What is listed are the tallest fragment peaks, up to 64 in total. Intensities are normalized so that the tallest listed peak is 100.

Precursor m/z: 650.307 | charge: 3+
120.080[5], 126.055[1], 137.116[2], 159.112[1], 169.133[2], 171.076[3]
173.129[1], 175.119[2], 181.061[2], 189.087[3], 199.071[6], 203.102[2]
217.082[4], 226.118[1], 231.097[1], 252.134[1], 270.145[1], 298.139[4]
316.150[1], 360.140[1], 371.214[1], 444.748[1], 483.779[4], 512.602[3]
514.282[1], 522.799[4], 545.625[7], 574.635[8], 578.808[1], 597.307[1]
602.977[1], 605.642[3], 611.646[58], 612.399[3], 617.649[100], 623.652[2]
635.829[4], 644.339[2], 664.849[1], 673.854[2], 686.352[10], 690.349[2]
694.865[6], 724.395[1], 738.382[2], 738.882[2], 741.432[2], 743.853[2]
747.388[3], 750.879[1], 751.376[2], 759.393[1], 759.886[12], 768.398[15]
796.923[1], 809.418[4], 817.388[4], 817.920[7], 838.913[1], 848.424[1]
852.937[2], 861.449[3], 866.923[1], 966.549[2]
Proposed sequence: ESVFTNERFPLRMS[Phospho]R, near certain
Observed mass: 1947.899 Da; Residues the ladder does not order: E1-S2, T5-R12, M13-S14
Identified fragments: 120.080 Imm-F, 175.119 y1, 189.087 a2, 199.071 b2-18, 217.082 b2, 298.139 b3-18, 316.150 b3, 371.214 y6-98^2, 444.748 y7-98^2, 522.799 y8-98^2, 617.649 precursor-98^3, 644.339 y10-98^2, 694.865 y11-98^2, 738.882 b12^2, 743.853 y11^2, 768.398 y12-98^2, 817.388 y12^2, 838.913 b14-98^2, 861.449 y14-98^2, 866.923 y13^2

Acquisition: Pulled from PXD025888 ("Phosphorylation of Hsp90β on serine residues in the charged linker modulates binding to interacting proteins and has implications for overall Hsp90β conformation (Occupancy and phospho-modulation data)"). In terms of species, the sample is from Homo sapiens. The spectra were recorded on Orbitrap Fusion.